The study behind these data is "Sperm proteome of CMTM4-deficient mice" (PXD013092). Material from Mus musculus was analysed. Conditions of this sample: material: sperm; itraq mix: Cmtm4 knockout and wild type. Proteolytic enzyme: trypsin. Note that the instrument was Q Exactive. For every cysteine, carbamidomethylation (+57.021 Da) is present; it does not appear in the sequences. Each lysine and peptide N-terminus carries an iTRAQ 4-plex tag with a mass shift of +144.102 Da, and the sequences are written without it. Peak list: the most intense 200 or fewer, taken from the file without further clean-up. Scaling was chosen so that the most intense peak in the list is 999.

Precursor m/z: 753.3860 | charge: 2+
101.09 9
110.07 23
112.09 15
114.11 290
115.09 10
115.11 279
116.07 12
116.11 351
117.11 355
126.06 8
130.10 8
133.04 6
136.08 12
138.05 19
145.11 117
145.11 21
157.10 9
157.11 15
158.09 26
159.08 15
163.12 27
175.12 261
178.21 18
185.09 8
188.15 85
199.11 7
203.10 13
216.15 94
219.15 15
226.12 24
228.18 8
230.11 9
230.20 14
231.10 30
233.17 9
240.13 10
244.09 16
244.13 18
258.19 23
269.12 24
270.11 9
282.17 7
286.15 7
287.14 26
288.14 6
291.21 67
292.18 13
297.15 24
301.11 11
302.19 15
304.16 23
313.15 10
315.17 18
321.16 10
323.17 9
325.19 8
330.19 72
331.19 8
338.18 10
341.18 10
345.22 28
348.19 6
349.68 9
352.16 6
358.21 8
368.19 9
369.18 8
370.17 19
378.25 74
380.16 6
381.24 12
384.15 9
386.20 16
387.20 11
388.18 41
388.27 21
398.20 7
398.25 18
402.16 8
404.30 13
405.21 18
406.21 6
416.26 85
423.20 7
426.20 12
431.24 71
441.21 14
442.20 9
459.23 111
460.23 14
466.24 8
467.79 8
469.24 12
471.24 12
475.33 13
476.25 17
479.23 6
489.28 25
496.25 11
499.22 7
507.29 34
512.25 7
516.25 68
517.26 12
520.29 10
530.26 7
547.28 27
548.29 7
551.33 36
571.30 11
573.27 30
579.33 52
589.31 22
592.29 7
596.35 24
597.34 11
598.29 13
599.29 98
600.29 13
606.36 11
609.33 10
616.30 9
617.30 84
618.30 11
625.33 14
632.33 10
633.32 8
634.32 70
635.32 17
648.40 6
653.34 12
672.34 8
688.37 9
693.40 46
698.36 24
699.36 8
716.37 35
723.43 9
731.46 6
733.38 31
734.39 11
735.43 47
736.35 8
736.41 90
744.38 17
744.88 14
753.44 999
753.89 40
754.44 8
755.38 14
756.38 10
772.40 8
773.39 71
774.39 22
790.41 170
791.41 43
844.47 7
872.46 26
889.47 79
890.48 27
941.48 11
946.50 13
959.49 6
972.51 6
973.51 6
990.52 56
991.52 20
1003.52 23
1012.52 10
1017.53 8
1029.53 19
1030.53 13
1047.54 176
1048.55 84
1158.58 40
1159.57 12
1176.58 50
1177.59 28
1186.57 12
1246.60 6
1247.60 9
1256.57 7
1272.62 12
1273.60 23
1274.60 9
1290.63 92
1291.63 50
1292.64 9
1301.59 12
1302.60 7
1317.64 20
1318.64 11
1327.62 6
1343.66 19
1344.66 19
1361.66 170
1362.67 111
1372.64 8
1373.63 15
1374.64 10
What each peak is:
y1 +R	175.12
y2 +E	304.16
y3 +T	405.21
y4 +A	476.25
y5 +A	547.28
y6 +S	634.32
y7 +V	733.38
y8 +G	790.41
y9 +V	889.47
y10 +T	990.52
y11 +G	1047.54
y12 +E	1176.58
y13 +N	1290.63
b1 +A	216.15
b2 +N	330.19
b3 +E	459.23
b4 +G	516.25
b5 +T	617.30
b6 +V	716.37
b7 +G	773.39
b8 +V	872.46
b9 +S	959.49
y1-H2O	157.11
y1-NH3	158.09
y2-H2O	286.15
y2-NH3	287.14
y3-H2O	387.20
y3-NH3	388.18
y5-NH3	530.26
y6-H2O	616.30
y8-H2O	772.40
y10-H2O	972.51
y11-H2O	1029.53
y12-H2O	1158.58
y13-H2O	1272.62
y13-NH3	1273.60
b5-H2O	599.29
b6-H2O	698.36
b7-H2O	755.38
b9-H2O	941.48
b10-H2O	1012.52
a1	188.15
a2	302.19
a3	431.24
a5	589.31
a6	688.37
a8	844.47
parent-H2O++	744.38
internal VG	157.10
internal GT	159.08
internal TE-CO	203.10
internal GVS-H2O	226.12
internal SAA	230.11
internal TE	231.10
internal NE	244.09
internal GVS	244.13
internal NEG	301.11
internal GTVG	315.17
internal NEGT	402.16
Imm-R-NH3	112.09
intact tag	145.11
tag reporter	114.11
tag reporter	115.11
tag reporter	116.11
tag reporter	117.11
y2-NH3 isotope	288.14
b2 isotope	331.19
y3 isotope	406.21
b3 isotope	460.23
b4 isotope	517.26
y5 isotope	548.29
b5-H2O isotope	600.29
b5 isotope	618.30
y6 isotope	635.32
b6-H2O isotope	699.36
y7 isotope	734.39
parent-H2O++ isotope	744.88
b7 isotope	774.39
y8 isotope	791.41
y9 isotope	890.48
y10-H2O isotope	973.51
y10 isotope	991.52
y11-H2O isotope	1030.53
y11 isotope	1048.55
y12-H2O isotope	1159.57
y12 isotope	1177.59
y13-NH3 isotope	1274.60
y13 isotope	1291.63
y13 2nd isotope	1292.64
Candidate peptides:
* ANEGTVGVSAATER - 0.99
Precursor mass error: -1.9 ppm | Cleavages seen: 13 of 13 | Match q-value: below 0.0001 | Neutral mass: 1504.757 Da | Order taken from the database: none